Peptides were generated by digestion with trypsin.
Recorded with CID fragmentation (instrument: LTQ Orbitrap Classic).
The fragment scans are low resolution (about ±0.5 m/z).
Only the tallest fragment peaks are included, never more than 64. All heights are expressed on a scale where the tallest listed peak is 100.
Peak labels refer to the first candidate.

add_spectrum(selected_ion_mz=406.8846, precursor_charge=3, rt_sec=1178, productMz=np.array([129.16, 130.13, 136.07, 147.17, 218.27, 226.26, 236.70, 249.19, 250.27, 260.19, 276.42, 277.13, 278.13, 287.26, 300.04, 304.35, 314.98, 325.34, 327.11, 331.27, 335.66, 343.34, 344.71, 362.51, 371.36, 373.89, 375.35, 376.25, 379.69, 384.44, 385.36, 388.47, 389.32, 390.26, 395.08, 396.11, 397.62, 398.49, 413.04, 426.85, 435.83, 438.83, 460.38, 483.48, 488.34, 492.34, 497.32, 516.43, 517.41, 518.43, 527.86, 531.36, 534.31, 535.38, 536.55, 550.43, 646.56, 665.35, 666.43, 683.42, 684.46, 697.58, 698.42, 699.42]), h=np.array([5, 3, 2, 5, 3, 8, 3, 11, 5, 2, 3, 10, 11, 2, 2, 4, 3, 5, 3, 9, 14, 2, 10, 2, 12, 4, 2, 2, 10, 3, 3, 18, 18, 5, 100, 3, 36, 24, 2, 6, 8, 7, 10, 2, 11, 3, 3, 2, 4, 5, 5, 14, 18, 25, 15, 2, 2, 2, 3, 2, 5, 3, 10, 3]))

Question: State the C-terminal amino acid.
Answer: Lysine (K)

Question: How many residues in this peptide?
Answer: 11 residues in total.

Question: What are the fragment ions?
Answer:
y1	147.17
y2	218.27
y3	331.27
y4	460.38
y5	531.36
y9^2	497.32
b2	226.26
b3	325.34
b5^2	287.26
b6^2	344.71
y1-H2O	129.16
y9-H2O^2	488.34
b7-H2O^2	371.36

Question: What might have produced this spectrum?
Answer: KPVM[Oxidation]TDAEIAK (confidence 99%)

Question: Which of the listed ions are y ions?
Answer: y1, y2, y3, y4, y5 and y9.

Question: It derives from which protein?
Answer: DUF4890 domain-containing protein (K0H07_01870, A0AAW4Z2D2), residues 103 to 113 (not unique: other genes encoding it, 6).

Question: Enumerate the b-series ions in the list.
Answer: b2, b3, b5 and b6.

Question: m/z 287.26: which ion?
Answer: Assignment for m/z 287.26: b5^2, i.e. the first 5 residues (KPVMT), charge 2+.